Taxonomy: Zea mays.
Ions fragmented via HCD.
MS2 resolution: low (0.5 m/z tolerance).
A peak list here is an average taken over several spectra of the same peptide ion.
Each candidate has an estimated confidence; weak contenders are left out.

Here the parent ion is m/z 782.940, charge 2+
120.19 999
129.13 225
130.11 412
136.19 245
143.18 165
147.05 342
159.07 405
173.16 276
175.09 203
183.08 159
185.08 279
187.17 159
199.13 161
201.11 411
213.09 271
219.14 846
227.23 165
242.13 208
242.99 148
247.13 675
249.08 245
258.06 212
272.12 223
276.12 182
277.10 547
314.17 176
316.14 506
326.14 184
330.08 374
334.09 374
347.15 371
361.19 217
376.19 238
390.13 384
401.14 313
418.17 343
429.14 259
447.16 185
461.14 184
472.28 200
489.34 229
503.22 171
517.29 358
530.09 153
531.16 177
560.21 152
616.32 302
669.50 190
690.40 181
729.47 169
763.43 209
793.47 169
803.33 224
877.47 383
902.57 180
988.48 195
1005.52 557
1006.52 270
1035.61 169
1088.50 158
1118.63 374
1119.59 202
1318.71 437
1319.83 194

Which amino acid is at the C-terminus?
Lysine (K).

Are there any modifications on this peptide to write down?
Negative.

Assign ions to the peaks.
m/z 219.14: a2
m/z 247.13: b2
m/z 1005.52: y9
m/z 316.14: b3-H2O
m/z 1318.71: y12
m/z 130.11: y1-NH3
m/z 877.47: y8
m/z 334.09: b3
m/z 1118.63: y10
m/z 347.15: y3
m/z 517.29: y5
m/z 418.17: y4
m/z 147.05: y1
m/z 401.14: y4-NH3
m/z 616.32: y6
m/z 1006.52: y9 13C
m/z 429.14: b4-H2O
m/z 129.13: y1-H2O
m/z 258.06: y2-H2O
m/z 763.43: y7
m/z 1119.59: y10 13C
m/z 988.48: y9-NH3
m/z 1319.83: y12 13C
m/z 447.16: b4
m/z 276.12: y2
m/z 503.22: y9 2+
m/z 560.21: b5 or y10 2+

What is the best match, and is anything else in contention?
FVSLLQNFVVAAEK
Probability correct: 0.99